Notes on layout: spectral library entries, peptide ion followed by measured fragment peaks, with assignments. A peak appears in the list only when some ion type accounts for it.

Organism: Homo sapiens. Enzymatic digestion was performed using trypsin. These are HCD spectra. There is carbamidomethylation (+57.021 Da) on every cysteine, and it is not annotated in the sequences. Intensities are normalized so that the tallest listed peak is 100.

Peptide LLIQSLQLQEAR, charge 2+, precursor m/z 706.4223
x=173.130 y=8 [int. SL-28]
x=175.120 y=19 [y1]
x=199.182 y=70 [a2]
x=201.124 y=4 [int. SL]
x=227.177 y=73 [b2]
x=242.152 y=25 [int. IQ]
x=246.158 y=14 [y2]
x=311.174 y=7 [int. IQS-18]
x=329.185 y=9 [int. IQS]
x=340.262 y=7 [b3]
x=355.236 y=8 [int. LIQ]
x=375.202 y=9 [y3]
x=503.260 y=16 [y4]
x=527.792 y=15 [y9-18^2]
x=584.825 y=8 [y10-17^2]
x=616.345 y=24 [y5]
x=744.405 y=37 [y6]
x=857.495 y=27 [y7]
x=944.523 y=100 [y8]
x=1055.561 y=16 [y9-17]
x=1072.590 y=62 [y9]
x=1185.675 y=35 [y10]
Confidence: 99%

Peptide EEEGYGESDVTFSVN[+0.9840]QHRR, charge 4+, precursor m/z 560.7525
x=102.055 y=25 [a1]
x=120.081 y=21 [immonium F]
x=136.076 y=33 [immonium Y]
x=159.077 y=8 [int. EG-28]
x=175.119 y=10 [y1]
x=187.071 y=26 [int. EG]
x=201.123 y=9 [int. VT]
x=203.066 y=8 [int. SD]
x=241.082 y=20 [b2-18]
x=259.092 y=8 [b2]
x=298.672 y=10 [y4^2]
x=427.145 y=12 [b4-18]
x=449.237 y=17 [y7^2]
x=522.770 y=43 [y8^2]
x=573.294 y=100 [y9^2]
x=622.829 y=36 [y10^2]
x=680.342 y=23 [y11^2]
x=723.858 y=40 [y12^2]
x=724.358 y=40 [y12^2 M+1]
x=816.889 y=14 [y14^2]
Confidence: 85%
Lower-ranked matches: EEEGYGESDVTFSVNQ[+0.9840]HRR, probability 10%

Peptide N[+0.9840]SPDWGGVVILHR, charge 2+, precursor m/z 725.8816
x=159.093 y=15 [immonium W]
x=175.073 y=6 [a2]
x=175.120 y=17 [y1]
x=185.093 y=10 [int. SP]
x=203.067 y=5 [b2]
x=213.089 y=47 [int. PD]
x=300.121 y=4 [b3]
x=312.181 y=15 [y2]
x=399.169 y=9 [int. PDW]
x=415.149 y=8 [b4]
x=425.265 y=21 [y3]
x=456.193 y=5 [int. PDWG]
x=510.297 y=9 [y9-17^2]
x=518.811 y=11 [y9^2]
x=538.351 y=21 [y4]
x=612.285 y=7 [int. PDWGGV]
x=624.851 y=42 [y11^2]
x=637.420 y=30 [y5]
x=716.874 y=5 [precursor-18^2]
x=736.492 y=7 [y6]
x=793.512 y=30 [y7]
x=850.532 y=100 [y8]
x=1036.614 y=39 [y9]
x=1151.642 y=18 [y10]
x=1248.698 y=6 [y11]
Confidence: 99%

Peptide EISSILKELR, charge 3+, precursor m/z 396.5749
x=147.077 y=6 [int. SS-28]
x=173.130 y=12 [int. IS-28]
x=175.073 y=7 [int. SS]
x=175.120 y=8 [y1]
x=199.182 y=5 [int. IL-28]
x=201.125 y=7 [int. IS]
x=215.141 y=15 [a2]
x=225.125 y=8 [b2-18]
x=227.177 y=2 [int. IL]
x=242.188 y=5 [int. LK]
x=264.663 y=5 [y4-17^2]
x=270.147 y=22 [int. ISS-18]
x=273.176 y=5 [y4^2]
x=288.158 y=13 [int. ISS]
x=288.205 y=28 [y2]
x=312.158 y=5 [b3-18]
x=329.718 y=17 [y5^2]
x=386.261 y=19 [y6^2]
x=401.245 y=3 [int. ISSI]
x=417.249 y=27 [y3]
x=420.772 y=2 [y7-18^2]
x=429.777 y=29 [y7^2]
x=464.289 y=10 [y8-18^2]
x=473.294 y=100 [y8^2]
x=528.319 y=2 [y4-17]
x=529.840 y=2 [y9^2]
x=545.345 y=55 [y4]
x=641.404 y=3 [y5-17]
x=658.431 y=63 [y5]
x=771.515 y=12 [y6]
x=858.545 y=2 [y7]
Confidence: 99%